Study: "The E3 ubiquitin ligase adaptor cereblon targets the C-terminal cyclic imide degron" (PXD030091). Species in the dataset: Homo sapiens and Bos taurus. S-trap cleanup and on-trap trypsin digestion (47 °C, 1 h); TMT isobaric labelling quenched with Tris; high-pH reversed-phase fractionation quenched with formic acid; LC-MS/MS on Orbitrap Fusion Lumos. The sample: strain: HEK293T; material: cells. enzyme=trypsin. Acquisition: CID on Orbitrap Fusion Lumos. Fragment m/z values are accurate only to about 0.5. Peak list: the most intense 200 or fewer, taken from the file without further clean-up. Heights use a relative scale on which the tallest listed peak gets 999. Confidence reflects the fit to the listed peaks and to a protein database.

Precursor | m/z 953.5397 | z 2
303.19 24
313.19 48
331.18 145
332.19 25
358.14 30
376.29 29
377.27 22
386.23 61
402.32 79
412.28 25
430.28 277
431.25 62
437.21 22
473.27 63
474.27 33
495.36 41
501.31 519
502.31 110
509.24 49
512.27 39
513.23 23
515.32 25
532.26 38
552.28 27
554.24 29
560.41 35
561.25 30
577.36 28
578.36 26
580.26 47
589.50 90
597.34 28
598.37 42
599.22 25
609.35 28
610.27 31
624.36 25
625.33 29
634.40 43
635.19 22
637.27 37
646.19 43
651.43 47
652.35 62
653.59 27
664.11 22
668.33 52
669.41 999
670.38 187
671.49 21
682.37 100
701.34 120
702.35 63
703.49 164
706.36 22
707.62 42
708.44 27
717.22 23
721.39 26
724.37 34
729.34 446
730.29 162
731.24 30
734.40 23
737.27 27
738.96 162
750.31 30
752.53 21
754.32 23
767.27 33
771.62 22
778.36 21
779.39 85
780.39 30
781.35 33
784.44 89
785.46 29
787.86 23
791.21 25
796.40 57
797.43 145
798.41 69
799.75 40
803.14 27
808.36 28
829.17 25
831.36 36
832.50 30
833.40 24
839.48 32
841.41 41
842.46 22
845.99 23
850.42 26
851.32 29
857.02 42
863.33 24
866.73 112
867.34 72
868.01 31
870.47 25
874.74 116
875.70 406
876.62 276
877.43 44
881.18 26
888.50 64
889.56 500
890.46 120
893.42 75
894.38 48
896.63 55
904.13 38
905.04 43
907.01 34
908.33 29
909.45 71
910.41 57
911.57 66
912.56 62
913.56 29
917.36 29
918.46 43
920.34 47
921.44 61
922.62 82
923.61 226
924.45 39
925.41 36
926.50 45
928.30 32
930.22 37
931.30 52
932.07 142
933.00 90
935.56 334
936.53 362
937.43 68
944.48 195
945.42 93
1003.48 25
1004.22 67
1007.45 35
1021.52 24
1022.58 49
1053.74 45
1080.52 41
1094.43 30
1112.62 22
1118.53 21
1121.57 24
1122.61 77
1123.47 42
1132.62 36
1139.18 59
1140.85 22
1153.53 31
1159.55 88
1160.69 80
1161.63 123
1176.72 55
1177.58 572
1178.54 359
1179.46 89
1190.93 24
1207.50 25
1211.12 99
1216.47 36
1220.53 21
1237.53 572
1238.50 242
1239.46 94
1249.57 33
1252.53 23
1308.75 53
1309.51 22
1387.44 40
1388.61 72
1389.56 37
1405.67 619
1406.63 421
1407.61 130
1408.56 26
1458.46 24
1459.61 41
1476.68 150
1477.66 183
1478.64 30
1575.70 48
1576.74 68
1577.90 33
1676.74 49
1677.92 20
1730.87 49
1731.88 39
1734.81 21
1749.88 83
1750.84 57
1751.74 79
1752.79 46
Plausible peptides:
#1 [TMT6plex]-TVAPMPPAQDHK[TMT6plex]R	confident, 99%
Modifications: a TMT 6/10/11-plex tag on the N-terminus and a TMT 6/10/11-plex tag on K12; Chemical formula: C78[13C]8H142N22[15N]2O22S; Calculated monoisotopic mass: 1905.0660 Da; Mass error: -0.6 ppm; Bond coverage: 10 of 12; Neutral mass: 1905.065 Da
Fragment annotation: a(1) = 303.19; b(1) = 331.18; a(2) = 402.32; b(2)-H2O = 412.28; b(2) = 430.28; b(2) isotope = 431.25; a(3) = 473.27; b(3) = 501.31; b(3) isotope = 502.31; y(2)-NH3 = 515.32; y(8)^2+ = 589.50; b(4) = 598.37; y(3)-NH3 = 652.35; y(3) = 669.41; y(3) isotope = 670.38; a(5) = 701.34; y(10)^2+ = 703.49; b(5) = 729.34; b(5) isotope = 730.29; y(11)^2+ = 738.96; y(12)-H2O^2+ = 779.39; y(4) = 784.44; y(4) isotope = 785.46; b(6)-H2O = 808.36; b(12)^2+ = 866.73; b(7) = 923.61; b(7) isotope = 924.45; parent-H2O^2+ = 944.48; y(7) = 1080.52; b(9) = 1122.61; b(9) isotope = 1123.47; y(8)-H2O = 1159.55; y(8)-H2O isotope = 1160.69; y(8) = 1177.58; y(8) isotope = 1178.54; b(10)-NH3 = 1220.53; b(10) = 1237.53; b(10) isotope = 1238.50; y(9) = 1308.75; y(10) = 1405.67; y(10) isotope = 1406.63; y(11) = 1476.68